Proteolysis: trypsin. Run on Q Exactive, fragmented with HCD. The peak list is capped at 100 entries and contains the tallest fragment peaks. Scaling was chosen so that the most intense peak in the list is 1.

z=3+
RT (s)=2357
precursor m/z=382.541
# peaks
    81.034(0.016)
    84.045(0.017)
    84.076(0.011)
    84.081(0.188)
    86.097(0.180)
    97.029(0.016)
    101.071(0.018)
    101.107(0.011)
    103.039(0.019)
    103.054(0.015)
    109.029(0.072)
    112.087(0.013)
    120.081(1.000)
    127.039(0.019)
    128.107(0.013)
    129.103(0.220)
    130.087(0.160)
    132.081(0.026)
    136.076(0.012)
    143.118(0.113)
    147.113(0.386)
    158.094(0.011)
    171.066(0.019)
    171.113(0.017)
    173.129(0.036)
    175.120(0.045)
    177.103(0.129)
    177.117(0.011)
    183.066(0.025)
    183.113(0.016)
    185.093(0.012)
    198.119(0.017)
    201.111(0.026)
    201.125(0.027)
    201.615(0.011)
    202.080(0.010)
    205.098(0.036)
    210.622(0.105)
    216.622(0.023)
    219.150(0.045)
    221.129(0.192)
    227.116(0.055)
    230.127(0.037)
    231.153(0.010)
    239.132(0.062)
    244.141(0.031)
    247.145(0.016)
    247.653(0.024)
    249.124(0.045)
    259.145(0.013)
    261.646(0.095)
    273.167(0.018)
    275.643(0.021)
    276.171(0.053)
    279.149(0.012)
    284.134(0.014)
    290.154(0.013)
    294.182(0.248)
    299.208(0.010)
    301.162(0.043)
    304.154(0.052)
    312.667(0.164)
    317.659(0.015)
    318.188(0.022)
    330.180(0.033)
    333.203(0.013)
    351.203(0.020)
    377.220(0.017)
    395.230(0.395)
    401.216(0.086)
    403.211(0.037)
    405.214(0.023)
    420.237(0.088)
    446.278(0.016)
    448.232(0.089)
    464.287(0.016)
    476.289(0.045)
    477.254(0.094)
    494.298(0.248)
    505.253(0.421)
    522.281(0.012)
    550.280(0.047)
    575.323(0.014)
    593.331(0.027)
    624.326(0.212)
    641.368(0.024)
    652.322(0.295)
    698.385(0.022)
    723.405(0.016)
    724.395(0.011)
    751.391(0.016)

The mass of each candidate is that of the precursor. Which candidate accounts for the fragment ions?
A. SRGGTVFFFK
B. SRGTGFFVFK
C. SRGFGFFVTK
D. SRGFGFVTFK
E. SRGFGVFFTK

Option D, SRGFGFVTFK.

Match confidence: 0.99
Labelled peaks: 84.081 = immonium K-NH3, 101.107 = immonium K, 112.087 = immonium R-NH3, 120.081 = immonium F, 129.103 = y1-H2O, 130.087 = y1-NH3, 147.113 = y1, 173.129 = internal VT-CO, 177.103 = internal GF-CO, 183.113 = internal VT-H2O, 198.119 = y3^2, 201.125 = internal VT, 205.098 = internal GF, 219.150 = internal FV-CO, 221.129 = internal TF-CO, 227.116 = b2-NH3, 244.141 = b2, 247.145 = internal FV, 247.653 = y4^2, 249.124 = internal TF, 273.167 = a3, 276.171 = y2-H2O, 284.134 = b3-NH3, 294.182 = y2, 301.162 = b3, 317.659 = b6-H2O^2, 377.220 = y3-H2O, 395.230 = y3, 405.214 = internal GFVT, 420.237 = a4, 448.232 = b4, 476.289 = y4-H2O, 494.298 = y4, 505.253 = b5, 624.326 = a6, 641.368 = y5, 652.322 = b6, 698.385 = y6, 751.391 = b7